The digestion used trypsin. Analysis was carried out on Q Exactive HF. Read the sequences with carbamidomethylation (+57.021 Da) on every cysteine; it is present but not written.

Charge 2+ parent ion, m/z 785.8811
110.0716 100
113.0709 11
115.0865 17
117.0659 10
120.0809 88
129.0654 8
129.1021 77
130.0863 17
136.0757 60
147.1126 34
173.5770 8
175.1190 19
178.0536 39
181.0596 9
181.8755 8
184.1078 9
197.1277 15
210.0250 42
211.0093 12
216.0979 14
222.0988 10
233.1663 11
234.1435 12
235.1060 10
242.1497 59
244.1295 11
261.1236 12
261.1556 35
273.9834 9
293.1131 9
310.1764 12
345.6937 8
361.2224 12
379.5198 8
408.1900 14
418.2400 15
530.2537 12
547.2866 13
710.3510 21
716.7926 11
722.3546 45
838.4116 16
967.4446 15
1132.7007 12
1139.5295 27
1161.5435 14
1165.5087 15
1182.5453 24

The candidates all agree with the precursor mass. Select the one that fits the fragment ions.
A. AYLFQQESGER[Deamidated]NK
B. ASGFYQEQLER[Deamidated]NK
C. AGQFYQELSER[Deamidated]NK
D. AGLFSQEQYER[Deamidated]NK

AGLFSQEQYER[Deamidated]NK, choice D. Number of matched b and y ions: 6 for A, 5 for B, 5 for C and 10 for D.

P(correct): 90%
Peak annotations:
- 147.1126: y1
- 261.1556: y2
- 418.2400: y3
- 547.2866: y4
- 710.3510: y5
- 838.4116: y6
- 967.4446: y7
- 1182.5453: y9
- 129.0654: b2
- 242.1497: b3
- 129.1021: y1-H2O
- 130.0863: y1-NH3
- 244.1295: y2-NH3
- 530.2537: y4-NH3
- 1165.5087: y9-NH3
- 216.0979: int SQ
- 235.1060: int FS
- 293.1131: int YE
- 120.0809: imm. F
- 136.0757: imm. Y